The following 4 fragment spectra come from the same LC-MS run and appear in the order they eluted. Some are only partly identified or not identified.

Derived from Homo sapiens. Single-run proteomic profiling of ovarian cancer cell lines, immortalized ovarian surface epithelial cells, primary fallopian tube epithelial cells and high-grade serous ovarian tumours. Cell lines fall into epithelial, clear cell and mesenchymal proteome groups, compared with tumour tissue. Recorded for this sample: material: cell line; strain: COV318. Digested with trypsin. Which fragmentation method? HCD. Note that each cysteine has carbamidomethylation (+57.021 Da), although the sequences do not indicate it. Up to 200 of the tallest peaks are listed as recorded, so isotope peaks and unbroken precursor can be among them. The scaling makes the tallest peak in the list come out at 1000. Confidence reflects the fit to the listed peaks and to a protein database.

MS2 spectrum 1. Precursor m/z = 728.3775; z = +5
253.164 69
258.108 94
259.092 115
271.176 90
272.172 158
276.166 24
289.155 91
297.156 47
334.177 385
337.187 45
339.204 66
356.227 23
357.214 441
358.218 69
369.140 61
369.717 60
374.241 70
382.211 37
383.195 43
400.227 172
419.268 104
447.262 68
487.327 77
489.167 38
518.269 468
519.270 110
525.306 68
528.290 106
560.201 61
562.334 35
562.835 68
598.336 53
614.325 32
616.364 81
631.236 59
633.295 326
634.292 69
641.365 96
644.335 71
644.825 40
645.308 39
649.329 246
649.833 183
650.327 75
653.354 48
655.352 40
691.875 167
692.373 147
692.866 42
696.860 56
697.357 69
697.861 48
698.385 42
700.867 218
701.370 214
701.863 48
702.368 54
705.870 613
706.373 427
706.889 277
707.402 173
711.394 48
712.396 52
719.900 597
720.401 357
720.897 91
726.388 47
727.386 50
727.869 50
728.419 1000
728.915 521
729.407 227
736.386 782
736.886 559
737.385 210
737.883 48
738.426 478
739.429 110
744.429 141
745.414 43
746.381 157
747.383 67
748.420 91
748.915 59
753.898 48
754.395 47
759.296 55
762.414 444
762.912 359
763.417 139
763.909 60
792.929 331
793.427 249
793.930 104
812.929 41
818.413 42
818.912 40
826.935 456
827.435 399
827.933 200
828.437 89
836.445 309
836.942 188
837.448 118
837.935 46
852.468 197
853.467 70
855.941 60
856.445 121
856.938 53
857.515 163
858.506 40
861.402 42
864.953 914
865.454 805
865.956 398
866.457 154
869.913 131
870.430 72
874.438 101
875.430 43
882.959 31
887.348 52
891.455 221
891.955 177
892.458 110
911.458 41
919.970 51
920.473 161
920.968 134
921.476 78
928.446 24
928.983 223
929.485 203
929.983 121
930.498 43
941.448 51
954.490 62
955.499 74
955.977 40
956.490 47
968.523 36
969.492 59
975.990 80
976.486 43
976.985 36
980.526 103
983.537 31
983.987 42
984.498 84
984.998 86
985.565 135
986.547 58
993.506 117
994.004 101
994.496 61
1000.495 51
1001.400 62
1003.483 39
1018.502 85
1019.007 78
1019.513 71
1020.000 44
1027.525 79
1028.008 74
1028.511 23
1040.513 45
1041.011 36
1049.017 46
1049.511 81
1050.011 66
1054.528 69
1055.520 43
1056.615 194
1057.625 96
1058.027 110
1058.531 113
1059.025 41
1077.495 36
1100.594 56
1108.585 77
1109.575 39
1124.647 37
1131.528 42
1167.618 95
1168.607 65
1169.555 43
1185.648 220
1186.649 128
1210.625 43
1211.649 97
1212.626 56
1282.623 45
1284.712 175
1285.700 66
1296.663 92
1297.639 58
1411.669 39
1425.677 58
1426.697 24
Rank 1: KLDPAQSASRENLLEEQGSIALRQEQIDNQTR
Match probability: 99%
Competing matches: n/a
Modified residues: none; Bond coverage: 18 of 31
Fragment matches: 864.953 y15++, 865.454 y15++ M+1, 736.386 y12++, 705.870 b13++, 736.886 y12++ M+1, 518.269 y4+, 826.935 b15++, 762.414 b14++, 357.214 b3+, 706.373 b13++ M+1, 827.435 b15++ M+1, 865.956 y15++ M+2, 762.912 b14++ M+1, 792.929 y13++, 633.295 y5+, 836.445 y14++, 793.427 y13++ M+1, 649.329 b12++, 928.983 y16++, 891.455 b16++, 700.867 y11++, 701.370 y11++ M+1, 737.385 y12++ M+2, 929.485 y16++ M+1, 827.933 b15++ M+2, 836.942 y14++ M+1, 649.833 b12++ M+1, 891.955 b16++ M+1, 920.473 y16-NH3++, 746.381 y6+, 866.457 y15++ M+3, 763.417 b14++ M+2, 920.968 y16-NH3++ M+1, 856.445 y15-NH3++, 929.983 y16++ M+2, 837.448 y14++ M+2, 993.506 y17++, 259.092 internal-EE, 1058.531 y18++ M+1, 1058.027 y18++, 519.270 y4+ M+1, 892.458 b16++ M+2, 793.930 y13++ M+2, 994.004 y17++ M+1, 874.438 y7+, 258.108 internal-EQ, 828.437 b15++ M+3, 984.998 y17-H2O++ M+1, 1018.502 b19-H2O++, 984.498 y17-H2O++, 1049.511 y18-NH3++, 1019.007 b19-H2O++ M+1, 921.476 y16-NH3++ M+2, 1019.513 b19-H2O++ M+2, 697.357 b13-NH3++, 358.218 b3+ M+1, 525.306 b5+, 747.383 y6+ M+1, 1050.011 y18-NH3++ M+1, 339.204 b3-H2O+, 855.941 y15-H2O++, 696.860 b13-H2O++, 753.898 b14-NH3++, 697.861 b13-NH3++ M+1, 737.883 y12++ M+3, 754.395 b14-NH3++ M+1, 297.156 internal-PAQ, 1049.017 y18-H2O++, 1059.025 y18++ M+2, 1003.483 y8+, 276.166 y2+
Probable second peptide in the scan: VAYIPDEM[Oxidation]AAQQNPLQQPR, charge 3, m/z 729.03; its peaks: 272.172 y2+, 334.177 b3+, 447.262 b4+, 528.290 y4+, 738.426 y6+, 852.468 y7+, 980.526 y8+, 1077.495 b10+, 1108.585 y9+

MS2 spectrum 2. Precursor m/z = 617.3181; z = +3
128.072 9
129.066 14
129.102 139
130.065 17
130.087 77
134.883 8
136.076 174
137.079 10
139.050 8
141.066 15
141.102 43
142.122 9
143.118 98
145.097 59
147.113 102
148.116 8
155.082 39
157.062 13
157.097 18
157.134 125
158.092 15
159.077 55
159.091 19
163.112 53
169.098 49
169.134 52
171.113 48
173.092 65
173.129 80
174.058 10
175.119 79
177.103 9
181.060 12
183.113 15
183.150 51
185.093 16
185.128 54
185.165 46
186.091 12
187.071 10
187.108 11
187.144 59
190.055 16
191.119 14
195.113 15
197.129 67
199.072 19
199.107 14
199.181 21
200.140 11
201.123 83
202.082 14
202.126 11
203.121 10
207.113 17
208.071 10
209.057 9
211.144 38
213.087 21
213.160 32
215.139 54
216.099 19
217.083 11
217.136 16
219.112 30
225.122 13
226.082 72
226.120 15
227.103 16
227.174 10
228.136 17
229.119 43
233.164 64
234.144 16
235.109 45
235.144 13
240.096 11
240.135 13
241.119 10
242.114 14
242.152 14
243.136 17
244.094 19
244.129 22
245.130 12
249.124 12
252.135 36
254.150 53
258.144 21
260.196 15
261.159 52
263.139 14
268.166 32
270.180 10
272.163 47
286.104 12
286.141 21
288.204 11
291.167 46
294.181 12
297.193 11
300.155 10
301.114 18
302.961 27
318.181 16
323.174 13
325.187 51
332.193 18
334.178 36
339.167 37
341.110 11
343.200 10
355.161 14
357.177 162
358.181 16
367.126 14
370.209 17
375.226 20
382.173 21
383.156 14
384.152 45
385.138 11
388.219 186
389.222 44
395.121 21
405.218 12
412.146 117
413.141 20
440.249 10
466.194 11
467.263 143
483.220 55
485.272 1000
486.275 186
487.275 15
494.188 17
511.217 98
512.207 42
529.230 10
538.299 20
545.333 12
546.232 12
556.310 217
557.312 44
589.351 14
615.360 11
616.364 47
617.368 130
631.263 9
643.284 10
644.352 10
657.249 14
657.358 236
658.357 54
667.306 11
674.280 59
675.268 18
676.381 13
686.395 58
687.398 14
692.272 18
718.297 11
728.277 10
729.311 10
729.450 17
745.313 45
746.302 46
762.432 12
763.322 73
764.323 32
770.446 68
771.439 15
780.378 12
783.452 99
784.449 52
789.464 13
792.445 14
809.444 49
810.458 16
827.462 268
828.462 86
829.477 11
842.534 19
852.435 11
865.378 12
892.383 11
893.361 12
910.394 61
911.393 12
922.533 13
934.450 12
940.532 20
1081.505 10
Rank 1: ENN[Deamidated]AVYAFLGLTAPPGSK
Match probability: 98%
Competing matches: n/a
Modified residues: deamidation on N3; Bond coverage: 13 of 17
Fragment matches: 485.272 y5+, 827.462 y9+, 657.358 y7+, 556.310 y6+, 486.275 y5+ M+1, 388.219 y4+, 136.076 imm Y, 467.263 y5-H2O+, 129.102 y1-H2O+, 412.146 b4-H2O+, 147.113 y1+, 143.118 internal-AV-CO, 511.217 b5-H2O+, 828.462 y9+ M+1, 130.087 y1-NH3+, 763.322 b7+, 226.082 b2-H2O+, 770.446 y8+, 197.129 internal-LT-H2O, 173.092 internal-TA, 233.164 internal-FL-CO, 910.394 b8+, 145.097 internal-TA-CO, 674.280 b6-H2O+, 187.144 internal-LT-CO, 159.077 internal-N[Deamidated]A-CO, 215.139 internal-LT, 658.357 y7+ M+1, 254.150 internal-GLT-H2O, 261.159 internal-FL, 169.098 internal-AP, 171.113 internal-AV, 272.163 internal-GLT, 291.167 y3+, 746.302 b7-NH3+, 235.109 internal-YA, 745.313 b7-H2O+, 557.312 y6+ M+1, 389.222 y4+ M+1, 141.102 internal-AP-CO, 155.082 internal-PG, 339.167 internal-PPGS, 334.178 internal-AVY, 252.135 internal-PPG, 764.323 b7+ M+1, 219.112 internal-AF, 382.173 internal-YAF, 286.141 internal-N[Deamidated]AV, 538.299 y6-H2O+, 244.094 b2+, 216.099 a2+, 675.268 b6-NH3+, 301.114 internal-NN[Deamidated]A, 207.113 internal-YA-CO, 370.209 y4-H2O+, 318.181 internal-FLG, 234.144 y2+, 487.275 y5+ M+2, 195.113 internal-PP, 191.119 internal-AF-CO, 242.114 internal-PGS, 263.139 internal-VY, 922.533 y10-H2O+, 235.144 internal-VY-CO, 323.174 internal-APPG, 893.361 b8-NH3+, 911.393 b8+ M+1, 852.435 y17-NH3++, 892.383 b8-H2O+, 341.110 b3-H2O+, 343.200 internal-GLTA, 529.230 b5+, 137.079 imm Y M+1, 187.071 internal-N[Deamidated]A, 148.116 y1+ M+1

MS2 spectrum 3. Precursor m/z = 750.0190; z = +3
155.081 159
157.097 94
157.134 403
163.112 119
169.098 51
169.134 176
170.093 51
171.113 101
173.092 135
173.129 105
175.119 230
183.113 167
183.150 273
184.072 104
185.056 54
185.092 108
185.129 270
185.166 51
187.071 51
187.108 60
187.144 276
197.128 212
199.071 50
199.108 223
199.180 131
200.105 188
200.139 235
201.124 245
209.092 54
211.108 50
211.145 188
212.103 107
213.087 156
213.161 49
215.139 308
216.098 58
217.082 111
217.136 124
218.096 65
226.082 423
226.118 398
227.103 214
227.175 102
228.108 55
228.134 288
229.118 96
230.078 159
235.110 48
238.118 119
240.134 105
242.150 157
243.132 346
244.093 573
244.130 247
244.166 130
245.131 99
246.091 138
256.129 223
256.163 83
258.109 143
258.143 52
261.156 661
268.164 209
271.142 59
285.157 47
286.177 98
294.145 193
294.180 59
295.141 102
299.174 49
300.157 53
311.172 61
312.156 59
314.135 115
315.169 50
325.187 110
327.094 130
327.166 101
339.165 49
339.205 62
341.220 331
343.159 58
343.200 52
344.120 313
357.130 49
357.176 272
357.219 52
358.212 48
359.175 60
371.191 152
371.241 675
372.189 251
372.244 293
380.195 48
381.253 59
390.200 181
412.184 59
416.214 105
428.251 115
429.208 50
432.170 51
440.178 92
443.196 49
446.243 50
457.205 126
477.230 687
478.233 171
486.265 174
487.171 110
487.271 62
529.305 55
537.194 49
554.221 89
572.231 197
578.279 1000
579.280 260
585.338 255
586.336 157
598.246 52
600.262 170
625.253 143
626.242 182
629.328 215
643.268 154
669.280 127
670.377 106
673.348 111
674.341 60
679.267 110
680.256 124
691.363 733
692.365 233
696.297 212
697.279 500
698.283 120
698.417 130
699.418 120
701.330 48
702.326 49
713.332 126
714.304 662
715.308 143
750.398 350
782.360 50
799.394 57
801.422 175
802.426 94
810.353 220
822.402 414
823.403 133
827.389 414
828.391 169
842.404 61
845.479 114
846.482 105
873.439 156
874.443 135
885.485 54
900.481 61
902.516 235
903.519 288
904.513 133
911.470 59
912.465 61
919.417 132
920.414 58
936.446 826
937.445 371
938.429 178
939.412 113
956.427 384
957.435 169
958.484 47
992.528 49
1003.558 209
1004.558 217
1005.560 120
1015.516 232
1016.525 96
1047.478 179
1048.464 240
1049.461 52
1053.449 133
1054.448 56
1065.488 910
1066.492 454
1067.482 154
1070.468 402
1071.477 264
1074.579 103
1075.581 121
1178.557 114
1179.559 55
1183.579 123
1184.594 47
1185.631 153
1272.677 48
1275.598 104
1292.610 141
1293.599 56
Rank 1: N[Deamidated]NNIDAAIENIENMLTSENK
Match probability: 65%
Competing matches: NN[Deamidated]NIDAAIENIENMLTSENK [35%]
Too few site-determining ions to place the modification firmly.
Fragment matches, taking the likeliest candidate: 578.279 y5+, 1065.488 y9+, 936.446 y8+, 691.363 y6+, 477.230 y4+, 714.304 b7+, 261.156 y2+, 244.093 internal-EN, 697.279 b7-NH3+, 1066.492 y9+ M+1, 226.082 internal-EN-H2O, 827.389 b8+, 822.402 y7+, 157.134 internal-AI-CO, 1070.468 b10+, 956.427 b9+, 937.445 y8+ M+1, 243.132 internal-IE, 344.120 b3+, 215.139 internal-LT, 228.134 internal-NI, 187.144 internal-LT-CO, 357.176 internal-IEN, 185.129 internal-AI, 1071.477 b10+ M+1, 579.280 y5+ M+1, 372.189 y3-H2O+, 244.130 y2-NH3+, 201.124 internal-ID-CO, 1048.464 y9-NH3+, 200.139 internal-NI-CO, 692.365 y6+ M+1, 197.128 internal-LT-H2O, 696.297 b7-H2O+, 572.231 b5+, 626.242 b6-NH3+, 390.200 y3+, 1047.478 y9-H2O+, 938.429 b9-H2O+, 478.233 y4+ M+1, 828.391 b8+ M+1, 957.435 b9+ M+1, 230.078 b2+, 643.268 b6+, 371.191 internal-IDAA, 258.109 internal-DAA, 625.253 b6-H2O+, 715.308 b7+ M+1, 1292.610 y11+, 246.091 internal-NM, 823.403 y7+ M+1, 1053.449 b10-NH3+, 919.417 y8-NH3+, 327.094 b3-NH3+, 457.205 b4+, 217.136 internal-ML-CO, 698.283 b7-NH3+ M+1, 939.412 b9-NH3+, 673.348 y6-H2O+, 217.082 internal-SE, 1275.598 y11-NH3+, 245.131 internal-ML, 229.118 internal-ID, 440.178 b4-NH3+, 554.221 b5-H2O+, 218.096 internal-NM-CO, 359.175 internal-NML, 674.341 y6-NH3+, 343.159 internal-NID, 920.414 y8-NH3+ M+1, 216.098 internal-EN-CO, 799.394 a8+, 1054.448 b10-NH3+ M+1, 300.157 internal-IDA, 1049.461 y9-NH3+ M+1, 432.170 internal-TSEN, 187.071 internal-DA, 199.071 internal-SE-H2O, 429.208 a4+, 702.326 y12-H2O++, 339.165 internal-IEN-H2O

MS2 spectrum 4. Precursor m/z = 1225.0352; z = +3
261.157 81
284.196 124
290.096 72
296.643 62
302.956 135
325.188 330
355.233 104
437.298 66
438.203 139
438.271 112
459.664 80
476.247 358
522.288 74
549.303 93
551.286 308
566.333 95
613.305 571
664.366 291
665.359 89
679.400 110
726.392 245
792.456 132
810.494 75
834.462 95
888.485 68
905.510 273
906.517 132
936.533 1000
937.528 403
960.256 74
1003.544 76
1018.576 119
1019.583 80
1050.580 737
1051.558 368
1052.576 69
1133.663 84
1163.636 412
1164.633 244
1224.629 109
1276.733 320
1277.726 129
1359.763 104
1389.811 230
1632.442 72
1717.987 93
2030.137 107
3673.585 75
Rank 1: GLLPEPNILQLLNNLGPSASLQLLLNPLLHGSAGGK via the M+1 peak
Match probability: 80%
Competing matches: n/a
Fragment matches: 936.533 y10+, 1050.580 y11+, 613.305 y7+, 1163.636 y12+, 476.247 y6+, 325.188 internal-PNI, 1276.733 y13+, 664.366 internal-PEPNIL, 726.392 y8+, 1164.633 y12+ M+1, 1389.811 y14+, 1277.726 y13+ M+1, 284.196 b3+, 438.271 internal-PNIL, 2030.137 y21+, 355.233 internal-ILQ, 566.333 internal-PNILQ, 834.462 b8+, 1717.987 y17+, 261.157 y3+